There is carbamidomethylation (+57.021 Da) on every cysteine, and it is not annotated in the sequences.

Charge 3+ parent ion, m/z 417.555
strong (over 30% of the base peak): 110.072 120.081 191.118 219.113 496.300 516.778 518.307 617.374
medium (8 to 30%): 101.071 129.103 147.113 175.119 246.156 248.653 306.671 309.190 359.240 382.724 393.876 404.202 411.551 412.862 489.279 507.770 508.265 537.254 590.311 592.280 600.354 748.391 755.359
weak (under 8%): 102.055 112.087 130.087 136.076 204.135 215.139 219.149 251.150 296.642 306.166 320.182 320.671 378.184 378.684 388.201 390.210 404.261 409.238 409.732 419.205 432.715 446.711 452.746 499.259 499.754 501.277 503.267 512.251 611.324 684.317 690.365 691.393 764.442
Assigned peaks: 175.119 = y1 +R, 246.156 = y2 +A, 359.240 = y3 +L, 496.300 = y4 +H, 248.653 = y4^2+, 611.324 = y5 +D, 306.166 = y5^2+, 748.391 = y6 +H, 452.746 = y7^2+ +R, 516.778 = y8^2+ +Q, 590.311 = y9^2+ +F, 393.876 = y9^3+, 219.113 = b2 +AF, 503.267 = b4 +QR, 320.671 = b5^2+ +H, 755.359 = b6 +D, 378.184 = b6^2+, 446.711 = b7^2+ +H, 507.770 = y8-H2O^2+, 508.265 = y8-NH3^2+, 191.118 = a2, 411.551 = prec-H2O^3+, 251.150 = int. HL, 537.254 = int. QRHD, 101.071 = imm. Q, 110.072 = imm. H, 112.087 = imm. R-NH3, 120.081 = imm. F
Potential peptides:
#1 AFQRHDHLAR [0.99]
PTMs: none
Theoretical neutral mass: 1249.6428 Da
Intensity explained: 58%
From protein: Zinc finger protein 496 (ZNF496, Q96IT1)
Taxon: Homo sapiens
Observed mass: 1249.643 Da

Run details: Organism: Homo sapiens. Experimental condition: strain: U2OS; treatment: hydroxyurea; time: 2 h; extract: His10-SUMO-2 conjugate purification (denaturing). Cleavage enzyme: trypsin. Fragmentation technique: HCD.